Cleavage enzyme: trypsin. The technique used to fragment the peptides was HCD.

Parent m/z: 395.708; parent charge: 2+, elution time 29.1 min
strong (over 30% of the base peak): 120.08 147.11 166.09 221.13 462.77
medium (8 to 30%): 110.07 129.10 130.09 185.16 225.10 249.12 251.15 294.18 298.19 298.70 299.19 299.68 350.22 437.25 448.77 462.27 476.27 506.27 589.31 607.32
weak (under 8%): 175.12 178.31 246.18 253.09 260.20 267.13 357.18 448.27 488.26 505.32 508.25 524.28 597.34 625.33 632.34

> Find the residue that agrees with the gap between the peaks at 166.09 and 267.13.
The separation is 101.04, consistent with threonine (T) at residue mass 101.05.

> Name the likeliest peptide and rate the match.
{"VLHSSTF": "90%"}

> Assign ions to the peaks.
110.07 immonium H | 120.08 immonium F | 166.09 y1+ | 185.16 a2+ | 225.10 HS internal | 249.12 y2-H2O+ | 251.15 LH internal | 267.13 y2+ | 350.22 b3+ | 437.25 b4+ | 506.27 b5-H2O+ | 524.28 b5+ | 607.32 b6-H2O+ | 625.33 b6+

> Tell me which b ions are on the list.
b3, b4, b5 and b6.